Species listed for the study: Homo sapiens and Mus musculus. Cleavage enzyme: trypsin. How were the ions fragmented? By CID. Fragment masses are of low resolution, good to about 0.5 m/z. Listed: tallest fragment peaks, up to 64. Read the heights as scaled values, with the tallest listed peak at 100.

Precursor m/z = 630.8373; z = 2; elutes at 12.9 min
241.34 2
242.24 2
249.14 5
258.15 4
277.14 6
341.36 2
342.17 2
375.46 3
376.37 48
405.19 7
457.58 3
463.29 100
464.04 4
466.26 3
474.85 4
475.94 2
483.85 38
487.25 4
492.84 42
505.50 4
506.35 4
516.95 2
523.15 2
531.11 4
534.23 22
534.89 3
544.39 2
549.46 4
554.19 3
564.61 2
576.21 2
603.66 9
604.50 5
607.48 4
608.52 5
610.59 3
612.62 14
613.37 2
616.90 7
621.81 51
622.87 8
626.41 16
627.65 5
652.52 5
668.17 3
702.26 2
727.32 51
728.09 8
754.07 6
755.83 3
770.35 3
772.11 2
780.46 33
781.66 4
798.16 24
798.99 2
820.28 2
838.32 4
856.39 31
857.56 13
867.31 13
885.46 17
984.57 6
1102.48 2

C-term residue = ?
Residue: lysine (K).

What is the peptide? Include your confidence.
- YLQETYSK(+229.16) | 99%

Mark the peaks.
a2	249.14
b2	277.14
y1	376.37
b3	405.19
y2	463.29
y6-H2O^2+	483.85
y6^2+	492.84
b4	534.23
precursor-H2O^2+	621.81
y3	626.41
y4	727.32
b6-H2O	780.46
b6	798.16
b6 13C	798.99
y5	856.39
y5 13C	857.56
b7-H2O	867.31
b7	885.46
y6	984.57

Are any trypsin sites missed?
There are none.